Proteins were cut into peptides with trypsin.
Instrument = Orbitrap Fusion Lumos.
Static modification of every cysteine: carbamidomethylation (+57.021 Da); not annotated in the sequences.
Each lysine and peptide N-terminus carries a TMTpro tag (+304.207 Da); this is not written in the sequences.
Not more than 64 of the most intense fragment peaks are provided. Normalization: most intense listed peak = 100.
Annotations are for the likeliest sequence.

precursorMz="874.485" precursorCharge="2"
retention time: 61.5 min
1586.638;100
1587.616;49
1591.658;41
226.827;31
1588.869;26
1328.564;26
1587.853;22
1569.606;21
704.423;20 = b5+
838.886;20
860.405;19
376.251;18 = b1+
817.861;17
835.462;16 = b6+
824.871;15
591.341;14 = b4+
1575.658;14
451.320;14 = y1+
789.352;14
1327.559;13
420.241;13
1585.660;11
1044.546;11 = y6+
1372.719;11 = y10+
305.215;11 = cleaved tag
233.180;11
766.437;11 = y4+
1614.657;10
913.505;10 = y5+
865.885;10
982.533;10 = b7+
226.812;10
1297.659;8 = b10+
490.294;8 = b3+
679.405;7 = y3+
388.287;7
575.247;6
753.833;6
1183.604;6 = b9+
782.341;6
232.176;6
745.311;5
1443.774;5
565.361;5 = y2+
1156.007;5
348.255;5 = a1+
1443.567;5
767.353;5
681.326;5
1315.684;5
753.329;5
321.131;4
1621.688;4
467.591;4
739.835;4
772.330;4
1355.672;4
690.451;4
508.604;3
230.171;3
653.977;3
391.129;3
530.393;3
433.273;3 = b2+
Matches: {"AGGTIMFSNNK": "secure, 99%"}
Molecular formula: C64[13C]14H128N16[15N]4O22S | Calculated monoisotopic mass: 1746.9584 Da | Intensity explained: 24% | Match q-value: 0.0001 | Observed mass: 1746.955 Da | Order not shown by the fragments: none